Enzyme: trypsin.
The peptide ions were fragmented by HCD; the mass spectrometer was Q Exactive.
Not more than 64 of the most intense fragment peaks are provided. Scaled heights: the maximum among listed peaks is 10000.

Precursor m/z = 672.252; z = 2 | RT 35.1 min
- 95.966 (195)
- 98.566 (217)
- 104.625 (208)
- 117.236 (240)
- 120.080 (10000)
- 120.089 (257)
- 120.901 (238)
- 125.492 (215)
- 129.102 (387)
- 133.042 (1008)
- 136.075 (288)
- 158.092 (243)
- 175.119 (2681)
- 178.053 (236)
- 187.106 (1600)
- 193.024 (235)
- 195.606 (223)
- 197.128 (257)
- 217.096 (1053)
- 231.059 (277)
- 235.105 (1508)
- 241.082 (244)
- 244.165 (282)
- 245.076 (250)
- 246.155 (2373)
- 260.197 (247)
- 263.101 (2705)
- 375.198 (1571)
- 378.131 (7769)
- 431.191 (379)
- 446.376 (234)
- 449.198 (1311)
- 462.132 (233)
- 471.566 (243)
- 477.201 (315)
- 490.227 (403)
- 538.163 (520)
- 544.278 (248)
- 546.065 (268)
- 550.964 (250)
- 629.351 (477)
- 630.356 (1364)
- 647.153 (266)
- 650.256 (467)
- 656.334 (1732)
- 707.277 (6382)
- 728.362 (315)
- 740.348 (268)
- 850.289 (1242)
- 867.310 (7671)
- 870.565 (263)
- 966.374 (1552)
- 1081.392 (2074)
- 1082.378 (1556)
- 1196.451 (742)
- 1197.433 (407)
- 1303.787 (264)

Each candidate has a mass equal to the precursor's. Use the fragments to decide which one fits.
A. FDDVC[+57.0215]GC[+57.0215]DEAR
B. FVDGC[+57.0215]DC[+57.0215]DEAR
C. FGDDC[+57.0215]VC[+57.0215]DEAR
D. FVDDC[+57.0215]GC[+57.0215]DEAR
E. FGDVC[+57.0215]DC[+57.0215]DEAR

Candidate A, FDDVC[+57.0215]GC[+57.0215]DEAR. Series b and y, matched ions: 13 for A, 6 for B, 6 for C, 9 for D and 6 for E.

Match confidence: firm, 99%
Peaks accounted for:
- 175.119: y1 +R
- 246.155: y2 +A
- 375.198: y3 +E
- 490.227: y4 +D
- 650.256: y5 +C[+57.0215]
- 707.277: y6 +G
- 867.310: y7 +C[+57.0215]
- 966.374: y8 +V
- 1081.392: y9 +D
- 1196.451: y10 +D
- 263.101: b2 +FD
- 378.131: b3 +D
- 477.201: b4 +V
- 158.092: y1-NH3
- 850.289: y7-NH3
- 235.105: a2
- 231.059: internal DD
- 245.076: internal DE
- 462.132: internal GC[+57.0215]DE
- 120.080: imm. F
- 133.042: imm. C(cam)